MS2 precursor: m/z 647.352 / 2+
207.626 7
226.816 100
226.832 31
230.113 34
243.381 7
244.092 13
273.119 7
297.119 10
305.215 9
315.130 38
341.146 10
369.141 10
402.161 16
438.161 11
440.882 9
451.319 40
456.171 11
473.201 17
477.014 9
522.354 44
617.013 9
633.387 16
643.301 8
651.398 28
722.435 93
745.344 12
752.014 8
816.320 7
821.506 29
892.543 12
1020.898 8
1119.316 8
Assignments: 451.32 is y1 +K(+304.21), 522.35 is y2 +A, 651.40 is y3 +E, 722.44 is y4 +A, 821.51 is y5 +V, 892.54 is y6 +A, 273.12 is b3 +SAN, 402.16 is b4 +E, 473.20 is b5 +A, 643.30 is b7 +VA, 633.39 is y3-H2O, 456.17 is b5-NH3, 244.09 is int(NE), 297.12 is int(ANE-H2O), 315.13 is int(ANE), 305.22 is whole tag
Top candidate: SANEAVAEAK(+304.21) [0.99]
Molecular formula: C48[13C]7H93N13[15N]2O20; Calculated monoisotopic mass: 1292.6897 Da; Matched intensity: 58%; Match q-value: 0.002; Measured neutral mass: 1292.689 Da; Order not fixed by the main ion series: S1-N3

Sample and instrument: The protease used was trypsin. MS used: Orbitrap Fusion Lumos.